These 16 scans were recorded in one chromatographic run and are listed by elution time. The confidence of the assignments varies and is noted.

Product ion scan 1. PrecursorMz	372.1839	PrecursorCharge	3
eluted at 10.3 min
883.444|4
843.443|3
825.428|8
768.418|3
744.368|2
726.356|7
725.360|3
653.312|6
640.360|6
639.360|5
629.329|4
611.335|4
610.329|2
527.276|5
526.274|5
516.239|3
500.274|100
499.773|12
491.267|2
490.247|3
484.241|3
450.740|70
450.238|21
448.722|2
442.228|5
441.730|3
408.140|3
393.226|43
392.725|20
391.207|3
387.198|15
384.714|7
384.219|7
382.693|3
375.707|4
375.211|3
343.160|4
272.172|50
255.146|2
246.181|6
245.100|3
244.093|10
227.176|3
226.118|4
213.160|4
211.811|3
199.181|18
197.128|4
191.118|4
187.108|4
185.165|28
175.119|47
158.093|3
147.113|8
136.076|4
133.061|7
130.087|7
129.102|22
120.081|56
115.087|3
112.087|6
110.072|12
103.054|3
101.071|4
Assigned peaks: y1 at 147.113, y2 at 246.181, y4 at 490.247, y5 at 653.312, y6(2+) at 391.207, y7(2+) at 448.722, y8(2+) at 484.241, y1-H2O at 129.102, y1-NH3 at 130.087, y6-NH3(2+) at 382.693, a2 at 191.118, imm F at 120.081, imm Y at 136.076
Putative peptide: FADKYDEVK (prob. 90%)
Molecular formula: C51H75N11O17 | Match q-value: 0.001 | Measured neutral mass: 1113.530 Da

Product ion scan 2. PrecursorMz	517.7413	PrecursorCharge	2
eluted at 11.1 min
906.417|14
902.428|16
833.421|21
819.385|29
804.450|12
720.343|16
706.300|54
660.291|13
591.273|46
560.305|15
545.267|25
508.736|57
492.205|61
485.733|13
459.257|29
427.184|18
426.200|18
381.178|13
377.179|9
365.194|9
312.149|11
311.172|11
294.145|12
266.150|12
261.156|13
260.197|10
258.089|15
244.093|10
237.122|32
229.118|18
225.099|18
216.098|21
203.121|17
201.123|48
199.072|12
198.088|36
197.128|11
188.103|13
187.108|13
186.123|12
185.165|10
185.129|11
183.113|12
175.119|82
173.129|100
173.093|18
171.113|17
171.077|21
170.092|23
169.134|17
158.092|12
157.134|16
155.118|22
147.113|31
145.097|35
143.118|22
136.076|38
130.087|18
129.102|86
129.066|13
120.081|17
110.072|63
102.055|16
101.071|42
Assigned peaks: y1 at 175.119, y3 at 377.179, y4 at 492.205, y5 at 591.273, y6 at 706.300, y7 at 819.385, y8 at 906.417, b2 at 216.098, y1-NH3 at 158.092, b2-H2O at 198.088, b2-NH3 at 199.072, b3-H2O at 311.172, b4-H2O at 426.200, b4-NH3 at 427.184, a1 at 101.071, a2 at 188.103, prec-H2O(2+) at 508.736
Putative peptide: QSLDVS(+27.99)SDR (prob. 85%)
Molecular formula: C40H67N13O19 | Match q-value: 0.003 | Measured neutral mass: 1033.468 Da

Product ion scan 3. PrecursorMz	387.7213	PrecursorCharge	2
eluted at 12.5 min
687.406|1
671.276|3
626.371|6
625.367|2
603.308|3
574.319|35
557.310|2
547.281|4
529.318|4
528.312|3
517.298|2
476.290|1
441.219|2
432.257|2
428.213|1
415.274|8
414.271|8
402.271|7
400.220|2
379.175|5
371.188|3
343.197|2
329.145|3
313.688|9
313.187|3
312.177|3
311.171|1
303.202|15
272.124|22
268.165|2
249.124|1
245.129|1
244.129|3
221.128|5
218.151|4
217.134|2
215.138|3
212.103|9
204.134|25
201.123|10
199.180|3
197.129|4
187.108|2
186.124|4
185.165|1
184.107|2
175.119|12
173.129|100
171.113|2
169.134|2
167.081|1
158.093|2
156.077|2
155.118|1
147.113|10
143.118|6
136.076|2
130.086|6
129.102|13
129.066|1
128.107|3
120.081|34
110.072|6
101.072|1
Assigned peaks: y1 at 147.113, y2 at 204.134, y3 at 303.202, y4 at 402.271, y5 at 517.298, y6 at 574.319, y7 at 687.406, b2 at 201.123, y1-H2O at 129.102, y1-NH3 at 130.086, y2-H2O at 186.124, y2-NH3 at 187.108, a2 at 173.129, internal-LG-CO at 143.118, internal-LG at 171.113, internal-GDV at 272.124
Putative peptide: SLGDVVGK (prob. 99%)
Molecular formula: C33H59N9O12 | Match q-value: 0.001 | Taxon: Saccharomyces cerevisiae | Measured neutral mass: 773.428 Da

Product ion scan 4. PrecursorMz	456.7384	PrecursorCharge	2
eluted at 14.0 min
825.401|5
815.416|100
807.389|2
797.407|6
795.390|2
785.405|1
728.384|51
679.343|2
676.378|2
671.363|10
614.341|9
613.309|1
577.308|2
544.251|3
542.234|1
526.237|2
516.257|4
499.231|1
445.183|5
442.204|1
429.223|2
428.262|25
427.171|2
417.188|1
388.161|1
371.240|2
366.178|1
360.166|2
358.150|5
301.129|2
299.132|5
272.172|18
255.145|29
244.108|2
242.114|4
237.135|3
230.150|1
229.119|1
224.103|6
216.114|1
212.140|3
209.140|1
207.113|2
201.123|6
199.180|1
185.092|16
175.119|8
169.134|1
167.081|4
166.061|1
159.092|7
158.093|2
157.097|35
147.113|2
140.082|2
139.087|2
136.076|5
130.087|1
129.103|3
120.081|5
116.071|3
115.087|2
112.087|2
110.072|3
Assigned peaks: y1 at 175.119, y2 at 272.172, y3 at 371.240, y4 at 428.262, y5 at 614.341, y6 at 671.363, y7 at 728.384, y8 at 815.416, b2 at 185.092, b3 at 242.114, b4 at 299.132, b6 at 542.234, y1-NH3 at 158.093, y2-NH3 at 255.145, y8-H2O at 797.407, b2-H2O at 167.081, b3-H2O at 224.103, a2 at 157.097, internal-GW-CO at 216.114, internal-GW at 244.108, internal-GGW at 301.129, internal-GGWG at 358.150, internal-SGGW at 388.161, imm R-NH3 at 112.087, imm W at 159.092
Putative peptide: PSGGWGVPR (prob. 99%)
Molecular formula: C41H61N13O11 | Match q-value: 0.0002 | Measured neutral mass: 911.462 Da

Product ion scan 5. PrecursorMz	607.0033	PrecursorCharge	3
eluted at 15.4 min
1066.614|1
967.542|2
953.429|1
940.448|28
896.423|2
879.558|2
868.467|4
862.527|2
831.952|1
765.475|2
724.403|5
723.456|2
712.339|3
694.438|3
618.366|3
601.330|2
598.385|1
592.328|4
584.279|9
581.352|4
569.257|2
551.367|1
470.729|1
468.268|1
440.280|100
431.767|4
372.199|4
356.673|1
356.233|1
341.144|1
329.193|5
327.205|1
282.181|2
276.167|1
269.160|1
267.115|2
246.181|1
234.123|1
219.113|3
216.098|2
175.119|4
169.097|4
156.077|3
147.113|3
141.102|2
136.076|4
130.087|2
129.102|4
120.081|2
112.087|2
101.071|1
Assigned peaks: y1 at 175.119, y3 at 329.193, y5 at 598.385, y6(2+) at 356.233, y8 at 879.558, y8(2+) at 440.280, y11(2+) at 618.366, y13(2+) at 724.403, b2 at 216.098, b3 at 372.199, b5 at 584.279, b6 at 712.339, b6(2+) at 356.673, b8 at 940.448, b8(2+) at 470.729, y4-NH3 at 468.268, y5-NH3 at 581.352, y6-NH3 at 694.438, y7-NH3 at 765.475, y8-NH3 at 862.527, y8-NH3(2+) at 431.767, prec-NH3(3+) at 601.330, internal-PA-CO at 141.102, internal-PA at 169.097, internal-PAI at 282.181, internal-PDQ at 341.144, internal-PAILR at 551.367, internal-PDQID at 569.257, imm Q at 101.071, imm R-NH3 at 112.087
Putative peptide: TNRPDQIDPAILRPGR (prob. 99%)
Molecular formula: C77H131N27O24 | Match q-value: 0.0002 | Taxon: Saccharomyces cerevisiae | Measured neutral mass: 1817.988 Da

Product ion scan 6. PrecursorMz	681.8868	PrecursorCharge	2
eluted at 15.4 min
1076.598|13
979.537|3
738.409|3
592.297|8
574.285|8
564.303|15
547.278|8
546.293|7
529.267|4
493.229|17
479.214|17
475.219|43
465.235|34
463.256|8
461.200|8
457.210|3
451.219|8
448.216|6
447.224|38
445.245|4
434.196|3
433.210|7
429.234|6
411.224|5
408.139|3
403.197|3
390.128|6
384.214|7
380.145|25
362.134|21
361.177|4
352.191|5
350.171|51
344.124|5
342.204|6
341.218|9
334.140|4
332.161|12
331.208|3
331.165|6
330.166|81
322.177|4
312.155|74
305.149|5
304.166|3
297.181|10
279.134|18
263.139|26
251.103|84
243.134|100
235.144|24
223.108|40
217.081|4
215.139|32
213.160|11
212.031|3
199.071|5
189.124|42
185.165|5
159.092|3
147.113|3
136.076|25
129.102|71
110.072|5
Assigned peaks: y1 at 147.113, y6 at 738.409, y9 at 979.537, y10 at 1076.598, y1-H2O at 129.102
Putative peptide: GTKPAAVFTETLK (prob. 30%)
Measured neutral mass: 1361.759 Da

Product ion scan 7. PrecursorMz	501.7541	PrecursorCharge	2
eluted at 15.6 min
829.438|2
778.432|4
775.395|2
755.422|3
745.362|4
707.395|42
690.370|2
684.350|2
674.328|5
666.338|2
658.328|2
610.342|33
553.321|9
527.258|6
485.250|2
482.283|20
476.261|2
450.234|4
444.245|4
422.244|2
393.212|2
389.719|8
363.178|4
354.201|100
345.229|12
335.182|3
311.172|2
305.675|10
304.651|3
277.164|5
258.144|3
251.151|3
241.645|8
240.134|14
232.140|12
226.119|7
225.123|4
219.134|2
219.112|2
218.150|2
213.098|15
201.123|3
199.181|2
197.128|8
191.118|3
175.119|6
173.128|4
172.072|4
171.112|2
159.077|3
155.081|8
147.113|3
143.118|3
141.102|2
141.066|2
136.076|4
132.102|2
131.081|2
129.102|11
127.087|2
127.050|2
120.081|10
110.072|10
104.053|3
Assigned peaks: y2 at 213.098, y6 at 527.258, y7 at 674.328, y8 at 745.362, b2 at 159.077, b3 at 258.144, b2-H2O at 141.066, b3-H2O at 240.134, b4-H2O at 311.172, a2 at 131.081, imm H at 110.072, imm F at 120.081
Putative peptide: GTVAFGSGLHG (prob. 85%)
Molecular formula: C44H67N13O14 | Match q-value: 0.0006 | Taxon: Saccharomyces cerevisiae | Measured neutral mass: 1001.494 Da

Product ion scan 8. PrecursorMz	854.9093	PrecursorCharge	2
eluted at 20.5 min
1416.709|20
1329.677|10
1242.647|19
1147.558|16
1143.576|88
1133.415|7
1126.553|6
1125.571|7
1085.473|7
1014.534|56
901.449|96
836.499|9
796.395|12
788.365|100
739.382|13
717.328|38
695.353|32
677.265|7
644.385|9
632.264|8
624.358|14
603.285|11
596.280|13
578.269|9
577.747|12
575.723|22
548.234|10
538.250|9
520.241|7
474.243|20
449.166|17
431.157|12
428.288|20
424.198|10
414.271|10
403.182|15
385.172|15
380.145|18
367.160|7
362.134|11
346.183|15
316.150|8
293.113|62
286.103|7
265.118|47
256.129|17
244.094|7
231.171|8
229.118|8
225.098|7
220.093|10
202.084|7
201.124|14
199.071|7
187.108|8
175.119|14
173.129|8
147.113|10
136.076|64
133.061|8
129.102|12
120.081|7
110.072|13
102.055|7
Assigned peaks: y1 at 175.119, y3 at 346.183, y4 at 474.243, y5 at 603.285, y6 at 717.328, y7 at 788.365, y8 at 901.449, y9 at 1014.534, y10 at 1143.576, y11 at 1242.647, y12 at 1329.677, y13 at 1416.709, b2 at 293.113, b3 at 380.145, y10-H2O at 1125.571, y10-NH3 at 1126.553, b3-H2O at 362.134, b4-H2O at 449.166, b5-H2O at 548.234, a2 at 265.118, internal-SV at 187.108, internal-VE-CO at 201.124, internal-VE at 229.118, internal-NE at 244.094, internal-SVE at 316.150, internal-ESSV at 403.182, imm E at 102.055, imm Y at 136.076
Putative peptide: YESSVEIIANEQGNR (prob. 99%)
Molecular formula: C71H113N21O28 | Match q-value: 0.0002 | Measured neutral mass: 1707.804 Da

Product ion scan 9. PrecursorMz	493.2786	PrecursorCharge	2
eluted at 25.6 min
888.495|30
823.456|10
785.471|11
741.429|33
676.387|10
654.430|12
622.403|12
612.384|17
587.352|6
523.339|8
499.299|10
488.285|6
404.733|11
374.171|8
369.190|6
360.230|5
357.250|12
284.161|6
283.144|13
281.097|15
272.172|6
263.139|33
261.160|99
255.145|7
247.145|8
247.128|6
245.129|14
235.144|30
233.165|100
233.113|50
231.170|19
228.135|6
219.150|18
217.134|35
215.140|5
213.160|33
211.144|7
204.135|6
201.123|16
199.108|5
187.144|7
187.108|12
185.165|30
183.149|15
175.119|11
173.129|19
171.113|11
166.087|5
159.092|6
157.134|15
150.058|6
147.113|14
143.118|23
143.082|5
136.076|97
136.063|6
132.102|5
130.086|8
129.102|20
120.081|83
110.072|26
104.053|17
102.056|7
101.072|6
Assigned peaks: y1 at 175.119, y2 at 272.172, y4 at 499.299, y5 at 612.384, y6 at 741.429, y7 at 888.495, b2 at 245.129, b3 at 374.171, y2-NH3 at 255.145, y3-NH3 at 369.190, a2 at 217.134, imm E at 102.056, imm F at 120.081
Putative peptide: PFELINPR (prob. 95%)
Molecular formula: C46H72N12O12 | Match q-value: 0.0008 | Taxon: Saccharomyces cerevisiae | Measured neutral mass: 984.543 Da

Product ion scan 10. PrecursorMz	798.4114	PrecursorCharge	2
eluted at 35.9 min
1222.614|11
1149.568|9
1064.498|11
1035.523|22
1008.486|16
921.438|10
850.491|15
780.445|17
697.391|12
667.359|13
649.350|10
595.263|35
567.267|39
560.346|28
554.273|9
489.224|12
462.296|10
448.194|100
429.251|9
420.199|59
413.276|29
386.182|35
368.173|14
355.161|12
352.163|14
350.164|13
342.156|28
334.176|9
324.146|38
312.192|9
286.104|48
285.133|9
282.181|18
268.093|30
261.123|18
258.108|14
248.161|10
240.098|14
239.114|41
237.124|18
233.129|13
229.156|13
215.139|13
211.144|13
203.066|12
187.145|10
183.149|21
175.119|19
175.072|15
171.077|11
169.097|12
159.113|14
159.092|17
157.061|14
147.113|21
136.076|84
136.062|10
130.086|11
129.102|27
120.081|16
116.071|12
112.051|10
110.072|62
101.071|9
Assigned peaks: y1 at 147.113, y10 at 1008.486, y12 at 1222.614, b2 at 261.123, y1-H2O at 129.102, y1-NH3 at 130.086, a2 at 233.129, imm Y at 136.076
Putative peptide: YPITLSTDATSADLK (prob. 65%)
Measured neutral mass: 1594.808 Da

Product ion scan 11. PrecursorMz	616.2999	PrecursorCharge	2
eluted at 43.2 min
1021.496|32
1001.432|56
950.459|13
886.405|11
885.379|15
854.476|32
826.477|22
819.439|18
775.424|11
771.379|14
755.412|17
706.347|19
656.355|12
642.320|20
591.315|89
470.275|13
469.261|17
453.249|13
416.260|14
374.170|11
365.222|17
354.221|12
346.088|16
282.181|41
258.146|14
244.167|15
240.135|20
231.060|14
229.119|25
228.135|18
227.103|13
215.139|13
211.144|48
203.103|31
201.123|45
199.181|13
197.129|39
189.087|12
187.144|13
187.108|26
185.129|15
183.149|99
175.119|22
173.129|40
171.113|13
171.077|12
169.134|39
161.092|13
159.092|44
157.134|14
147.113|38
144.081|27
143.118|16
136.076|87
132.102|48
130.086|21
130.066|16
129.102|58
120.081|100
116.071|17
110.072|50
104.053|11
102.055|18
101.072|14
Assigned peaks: y1 at 132.102, b4 at 470.275, b5 at 656.355, b6 at 771.379, b7 at 886.405, b8 at 1001.432, b4-NH3 at 453.249, imm W at 159.092
Putative peptide: KNNLWDDDVL (prob. 90%)
Molecular formula: C54H82N14O19 | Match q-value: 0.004 | Taxon: Saccharomyces cerevisiae | Measured neutral mass: 1230.585 Da

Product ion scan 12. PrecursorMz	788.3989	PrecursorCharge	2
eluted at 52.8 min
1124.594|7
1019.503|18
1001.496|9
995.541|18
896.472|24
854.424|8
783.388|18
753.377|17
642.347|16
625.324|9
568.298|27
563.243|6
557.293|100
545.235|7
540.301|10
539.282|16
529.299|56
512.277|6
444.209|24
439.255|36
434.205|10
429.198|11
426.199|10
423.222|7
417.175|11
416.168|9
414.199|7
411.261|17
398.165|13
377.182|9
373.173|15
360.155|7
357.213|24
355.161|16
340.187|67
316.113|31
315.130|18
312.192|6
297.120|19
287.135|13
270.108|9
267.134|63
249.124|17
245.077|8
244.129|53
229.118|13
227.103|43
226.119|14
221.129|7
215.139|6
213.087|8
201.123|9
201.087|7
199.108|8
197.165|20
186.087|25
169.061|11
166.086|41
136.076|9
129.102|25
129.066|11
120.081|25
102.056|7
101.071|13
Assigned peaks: y1 at 166.086, y2 at 267.134, y9 at 1019.503, b2 at 244.129, b3 at 373.173, b4 at 444.209, b5 at 557.293, b7 at 783.388, b8 at 896.472, b9 at 995.541, b10 at 1124.594, y2-H2O at 249.124, y3-H2O at 377.182, y4-H2O at 434.205, y5-H2O at 563.243, y9-H2O at 1001.496, b2-H2O at 226.119, b2-NH3 at 227.103, b3-H2O at 355.161, b4-H2O at 426.199, b5-H2O at 539.282, a5 at 529.299, internal-GQ at 186.087, internal-EA at 201.087, internal-VE-CO at 201.123, internal-VE at 229.118, internal-DE at 245.077, internal-GQT at 287.135, internal-EGQ-H2O at 297.120, internal-EGQ at 315.130, internal-DEA at 316.113, internal-IPE at 340.187, internal-VEGQ at 414.199, internal-DEAI at 429.198, internal-PELV at 439.255, internal-PELVE at 568.298, internal-PELVEG at 625.324, imm Q at 101.071, imm E at 102.056, imm F at 120.081
Putative peptide: KDEAIPELVEGQTF (prob. 99%)
Molecular formula: C70H110N16O25 | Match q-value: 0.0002 | Taxon: Saccharomyces cerevisiae | Measured neutral mass: 1574.783 Da

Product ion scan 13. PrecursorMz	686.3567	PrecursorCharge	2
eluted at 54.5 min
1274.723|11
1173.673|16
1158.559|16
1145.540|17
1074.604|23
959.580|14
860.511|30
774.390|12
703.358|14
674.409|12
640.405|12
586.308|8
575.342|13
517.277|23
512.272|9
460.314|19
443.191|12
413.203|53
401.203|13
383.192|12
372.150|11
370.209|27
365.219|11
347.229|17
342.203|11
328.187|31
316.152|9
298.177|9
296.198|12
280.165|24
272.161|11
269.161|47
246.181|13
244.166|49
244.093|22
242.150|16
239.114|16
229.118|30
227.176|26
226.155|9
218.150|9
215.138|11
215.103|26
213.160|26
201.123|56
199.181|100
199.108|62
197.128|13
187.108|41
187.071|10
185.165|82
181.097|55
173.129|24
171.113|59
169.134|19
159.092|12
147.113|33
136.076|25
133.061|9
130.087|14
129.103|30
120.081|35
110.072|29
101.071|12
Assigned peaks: y2 at 269.161, y3 at 370.209, y4 at 517.277, y5 at 703.358, y6 at 774.390, y9 at 1145.540, b2 at 227.176, b3 at 342.203, a2 at 199.181, internal-DQQ at 372.150, internal-DQQA at 443.191, imm Q at 101.071, imm H at 110.072, imm F at 120.081, imm W at 159.092
Putative peptide: IIDQQAWFTHI (prob. 95%)
Molecular formula: C65H94N16O17 | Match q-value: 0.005 | Taxon: Saccharomyces cerevisiae | Measured neutral mass: 1370.699 Da

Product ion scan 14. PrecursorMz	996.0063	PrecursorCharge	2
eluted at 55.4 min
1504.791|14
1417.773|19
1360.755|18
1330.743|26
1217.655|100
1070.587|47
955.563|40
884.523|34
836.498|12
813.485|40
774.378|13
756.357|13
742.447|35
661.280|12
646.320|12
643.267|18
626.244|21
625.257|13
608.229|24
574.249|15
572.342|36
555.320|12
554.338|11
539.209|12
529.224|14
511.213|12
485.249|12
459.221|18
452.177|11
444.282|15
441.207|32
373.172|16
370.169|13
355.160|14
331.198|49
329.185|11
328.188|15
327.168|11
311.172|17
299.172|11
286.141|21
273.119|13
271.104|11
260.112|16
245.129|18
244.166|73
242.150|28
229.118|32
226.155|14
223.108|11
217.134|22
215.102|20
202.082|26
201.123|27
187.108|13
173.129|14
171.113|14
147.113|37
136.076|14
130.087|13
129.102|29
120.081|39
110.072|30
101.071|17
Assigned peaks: y1 at 147.113, y2 at 244.166, y3 at 331.198, y4 at 444.282, y5 at 572.342, y7 at 742.447, y8 at 813.485, y9 at 884.523, y10 at 955.563, y11 at 1070.587, y12 at 1217.655, y13 at 1330.743, y14 at 1417.773, y15 at 1504.791, b2 at 171.113, b3 at 286.141, b4 at 373.172, b6 at 574.249, b7 at 661.280, y1-H2O at 129.102, y1-NH3 at 130.087, y2-H2O at 226.155, y5-NH3 at 555.320, b4-H2O at 355.160, b7-H2O at 643.267, b8-H2O at 756.357, internal-SI-CO at 173.129, internal-SI at 201.123, internal-SN at 202.082, internal-IQ at 242.150, internal-GIQ at 299.172, internal-QLS-H2O at 311.172, internal-QLS at 329.185, imm Q at 101.071, imm F at 120.081
Putative peptide: LGDSNSSIFDAAAGIQLSPK (prob. 99%)
Molecular formula: C86H139N23O31 | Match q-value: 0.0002 | Taxon: Saccharomyces cerevisiae | Measured neutral mass: 1989.998 Da

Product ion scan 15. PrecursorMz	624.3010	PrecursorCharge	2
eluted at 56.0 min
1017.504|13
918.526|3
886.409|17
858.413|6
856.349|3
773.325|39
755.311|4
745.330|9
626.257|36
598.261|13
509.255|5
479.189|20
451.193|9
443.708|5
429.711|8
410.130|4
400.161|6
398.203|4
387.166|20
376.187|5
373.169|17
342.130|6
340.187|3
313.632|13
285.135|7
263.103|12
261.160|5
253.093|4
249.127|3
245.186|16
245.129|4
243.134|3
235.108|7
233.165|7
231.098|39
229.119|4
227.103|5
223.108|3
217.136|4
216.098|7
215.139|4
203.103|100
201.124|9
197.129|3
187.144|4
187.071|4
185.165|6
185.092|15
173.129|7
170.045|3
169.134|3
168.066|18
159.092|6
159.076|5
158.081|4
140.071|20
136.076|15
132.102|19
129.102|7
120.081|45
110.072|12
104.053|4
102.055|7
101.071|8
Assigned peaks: y1 at 132.102, y2 at 245.186, y8 at 1017.504, y8(2+) at 509.255, b2 at 231.098, b7 at 856.349, a2 at 203.103, internal-PED at 342.130, internal-DHF at 400.161, internal-PEDH at 479.189, internal-PEDHF at 626.257, internal-PEDHFF at 773.325, imm E at 102.055, imm H at 110.072, imm F at 120.081
Putative peptide: TEPEDHFFLL (prob. 40%)
Measured neutral mass: 1246.587 Da

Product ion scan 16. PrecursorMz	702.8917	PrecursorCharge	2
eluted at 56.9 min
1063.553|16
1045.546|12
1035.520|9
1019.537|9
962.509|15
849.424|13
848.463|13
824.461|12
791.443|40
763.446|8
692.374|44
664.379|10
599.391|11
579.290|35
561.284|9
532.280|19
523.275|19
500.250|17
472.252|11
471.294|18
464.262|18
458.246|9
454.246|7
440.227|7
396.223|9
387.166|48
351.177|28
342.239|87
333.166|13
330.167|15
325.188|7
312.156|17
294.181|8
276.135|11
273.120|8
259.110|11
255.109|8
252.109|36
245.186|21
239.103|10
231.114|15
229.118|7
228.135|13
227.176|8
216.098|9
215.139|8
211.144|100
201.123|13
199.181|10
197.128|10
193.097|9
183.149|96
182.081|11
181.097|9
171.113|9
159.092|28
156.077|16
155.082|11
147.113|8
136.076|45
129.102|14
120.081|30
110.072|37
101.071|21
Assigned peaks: y2 at 245.186, y3 at 342.239, b2 at 252.109, b3 at 351.177, b4 at 464.262, b5 at 579.290, b6 at 692.374, b7 at 791.443, b7(2+) at 396.223, b8 at 848.463, b9 at 962.509, b10 at 1063.553, b10(2+) at 532.280, y2-H2O at 227.176, b3-H2O at 333.166, b5-H2O at 561.284, b10-H2O at 1045.546, b10-H2O(2+) at 523.275, a6 at 664.379, a7 at 763.446, internal-GNT-H2O at 255.109, internal-GNT at 273.120, imm H at 110.072
Putative peptide: HNVIDLVGNTPLI (prob. 90%)
Molecular formula: C63H105N17O19 | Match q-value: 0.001 | Taxon: Saccharomyces cerevisiae | Measured neutral mass: 1403.769 Da

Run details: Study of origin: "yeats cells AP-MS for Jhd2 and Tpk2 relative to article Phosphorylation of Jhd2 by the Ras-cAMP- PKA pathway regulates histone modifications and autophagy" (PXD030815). Sample organism: Saccharomyces cerevisiae. Sample conditions: material: affinity-purified protein complexes from cell lysate; medium: YPD rich medium; time: grown to OD600 1.0; extract: anti-FLAG or IgG bead affinity purification, on-bead trypsin digest. Peptides were produced with trypsin as the protease. Instrument: Q Exactive HF, HCD.